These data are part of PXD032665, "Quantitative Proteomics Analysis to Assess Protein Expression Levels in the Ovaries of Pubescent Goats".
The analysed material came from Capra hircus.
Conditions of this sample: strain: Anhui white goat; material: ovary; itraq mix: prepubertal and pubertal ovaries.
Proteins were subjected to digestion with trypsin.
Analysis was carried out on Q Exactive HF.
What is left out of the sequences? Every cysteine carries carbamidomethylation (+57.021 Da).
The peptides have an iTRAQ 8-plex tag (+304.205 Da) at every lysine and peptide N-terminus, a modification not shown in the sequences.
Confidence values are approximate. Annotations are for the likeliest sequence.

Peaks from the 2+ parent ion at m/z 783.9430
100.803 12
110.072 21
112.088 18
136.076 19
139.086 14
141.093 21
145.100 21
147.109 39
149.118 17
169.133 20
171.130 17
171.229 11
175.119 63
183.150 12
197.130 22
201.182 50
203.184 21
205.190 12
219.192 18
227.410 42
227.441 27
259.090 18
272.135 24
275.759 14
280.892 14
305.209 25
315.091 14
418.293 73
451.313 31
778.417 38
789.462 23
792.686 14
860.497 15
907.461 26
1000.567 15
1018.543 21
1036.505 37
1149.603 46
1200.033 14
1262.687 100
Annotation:
mz,ion
175.119,y1 +R
778.417,y7
907.461,y8 +E
1036.505,y9 +E
418.293,b1 +L
789.462,b4 +LEE
860.497,b5 +A
272.135,y2-NH3
1000.567,b7-H2O
112.088,imm(R-NH3)
305.209,cleaved tag
Best match: LLEEAASLFNR - 99%
Formula: C63[13C]7H115N18[15N]O21
Calculated mass: 1565.8720 Da
Intensity explained: 34%
Cleavages seen: 6 of 10
Observed mass: 1565.871 Da